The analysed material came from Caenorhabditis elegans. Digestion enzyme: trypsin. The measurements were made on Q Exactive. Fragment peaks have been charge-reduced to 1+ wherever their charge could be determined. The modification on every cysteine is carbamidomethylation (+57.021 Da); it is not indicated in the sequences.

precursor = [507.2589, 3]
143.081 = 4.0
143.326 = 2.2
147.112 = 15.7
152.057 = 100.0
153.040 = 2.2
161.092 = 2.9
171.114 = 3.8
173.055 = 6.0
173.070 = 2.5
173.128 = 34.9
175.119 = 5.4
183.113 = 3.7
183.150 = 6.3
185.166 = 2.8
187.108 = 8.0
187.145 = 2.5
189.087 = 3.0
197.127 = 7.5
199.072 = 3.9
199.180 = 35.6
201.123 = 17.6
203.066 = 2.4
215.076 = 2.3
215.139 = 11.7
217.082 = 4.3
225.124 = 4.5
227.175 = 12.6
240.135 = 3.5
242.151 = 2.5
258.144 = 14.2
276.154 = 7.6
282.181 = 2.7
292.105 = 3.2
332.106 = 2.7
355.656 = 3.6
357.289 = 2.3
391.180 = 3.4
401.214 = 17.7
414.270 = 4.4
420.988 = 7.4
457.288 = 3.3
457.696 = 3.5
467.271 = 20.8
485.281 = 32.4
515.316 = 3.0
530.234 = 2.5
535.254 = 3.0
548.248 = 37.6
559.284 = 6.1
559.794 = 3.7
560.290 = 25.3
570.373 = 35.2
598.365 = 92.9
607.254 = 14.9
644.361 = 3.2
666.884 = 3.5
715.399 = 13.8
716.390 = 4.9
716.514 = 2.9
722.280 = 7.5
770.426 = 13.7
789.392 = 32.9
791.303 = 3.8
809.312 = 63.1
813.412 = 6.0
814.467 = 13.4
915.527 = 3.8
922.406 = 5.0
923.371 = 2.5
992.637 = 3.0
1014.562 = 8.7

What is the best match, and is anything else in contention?
* RGAVTLISDSEDEK (prob. 0.99)

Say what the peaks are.
147.112 -> y1, 258.144 -> y2-H2O, 276.154 -> y2, 332.106 -> int. DSE, 391.180 -> y3, 457.288 -> a5, 467.271 -> b5-H2O, 485.281 -> b5, 570.373 -> a6, 598.365 -> b6, 607.254 -> y5, 722.280 -> y6, 791.303 -> y7-H2O, 809.312 -> y7

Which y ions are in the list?
y1, y2, y3, y5, y6 and y7.